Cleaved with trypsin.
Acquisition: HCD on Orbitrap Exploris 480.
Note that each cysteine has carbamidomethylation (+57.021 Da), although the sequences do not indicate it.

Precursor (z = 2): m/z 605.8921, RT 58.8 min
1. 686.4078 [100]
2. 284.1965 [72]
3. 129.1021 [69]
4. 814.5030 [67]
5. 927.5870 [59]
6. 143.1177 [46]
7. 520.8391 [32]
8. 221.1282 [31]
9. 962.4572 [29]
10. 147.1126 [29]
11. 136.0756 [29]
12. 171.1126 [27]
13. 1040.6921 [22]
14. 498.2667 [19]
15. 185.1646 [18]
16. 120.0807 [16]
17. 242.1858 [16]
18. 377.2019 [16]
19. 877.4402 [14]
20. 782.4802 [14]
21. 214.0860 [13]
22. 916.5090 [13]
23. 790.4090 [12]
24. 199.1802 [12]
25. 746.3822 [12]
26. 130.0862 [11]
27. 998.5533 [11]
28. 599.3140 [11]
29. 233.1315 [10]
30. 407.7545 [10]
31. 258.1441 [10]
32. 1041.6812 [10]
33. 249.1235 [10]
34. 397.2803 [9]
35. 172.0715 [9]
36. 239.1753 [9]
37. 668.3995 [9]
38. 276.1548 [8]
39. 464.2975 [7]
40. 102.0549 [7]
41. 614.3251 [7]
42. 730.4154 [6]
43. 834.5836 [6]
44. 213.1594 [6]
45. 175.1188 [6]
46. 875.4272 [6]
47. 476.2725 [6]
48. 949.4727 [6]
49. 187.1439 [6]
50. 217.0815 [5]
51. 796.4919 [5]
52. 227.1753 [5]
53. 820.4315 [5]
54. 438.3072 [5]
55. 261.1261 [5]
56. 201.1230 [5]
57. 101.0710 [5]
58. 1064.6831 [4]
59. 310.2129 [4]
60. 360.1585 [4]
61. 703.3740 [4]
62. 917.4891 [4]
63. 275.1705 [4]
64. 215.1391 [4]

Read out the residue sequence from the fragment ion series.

The 2+ precursor ion, m/z 605.8921, has neutral mass 1209.770 Da.

y-ion ladder, read starting at the C-terminus, from H2O plus a proton (19.018):
y1 147.1126: +128.0948 = K
y2 276.1548: +129.0422 = E
y3 377.2019: +101.0471 = T
y4 476.2725: +99.0706 = V
y6 686.4078: +210.1353 = perhaps L/I + P (order unknown)
y7 814.5030: +128.0952 = K
y8 927.5870: +113.0840 = L/I
Spacing between the final y ion and MH+: 283.19 = a gap of unknown composition

Take a proton (1.007) as the start and read the b series from the N-terminus:
b2 171.1126: +170.1053 = perhaps A + V, or G + L/I (order unknown)
b3 284.1965: +113.0839 = L/I
b4 397.2803: +113.0838 = L/I
b? 834.5836: +437.3033 = a gap of unknown composition
From the end of the b ladder to the whole peptide (MH+, less water): 358.18 = a gap of unknown composition

From these steps alone: [gap 170.1053]LLK[gap 210.1353]VTEK. Read L as L or I.

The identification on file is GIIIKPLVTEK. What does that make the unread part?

GI weighs 170.106, for the gap of 170.1053.
PL weighs 210.137, for the gap of 210.1353.
Peptide mass: 1209.770 Da (calculated).

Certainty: fairly high
Other possibilities: GIIIKPIVTEK, very low
Annotated peaks under the best match: y1 147.1126; y2 276.1548; y3 377.2019; y4 476.2725; y6 686.4078; y7 814.5030; y7++ 407.7545; y8 927.5870; y8++ 464.2975; y9++ 520.8391; b2 171.1126; b3 284.1965; b4 397.2803; b8 834.5836; y1-H2O 129.1021; y1-NH3 130.0862; y2-H2O 258.1441; y6-H2O 668.3995; y7-H2O 796.4919; a2 143.1177; internal LV-CO 185.1646; internal II-CO 199.1802; internal VT 201.1230; internal LV 213.1594; internal II 227.1753; internal IK 242.1858; internal PLV 310.2129; internal KPLV 438.3072; E immonium 102.0549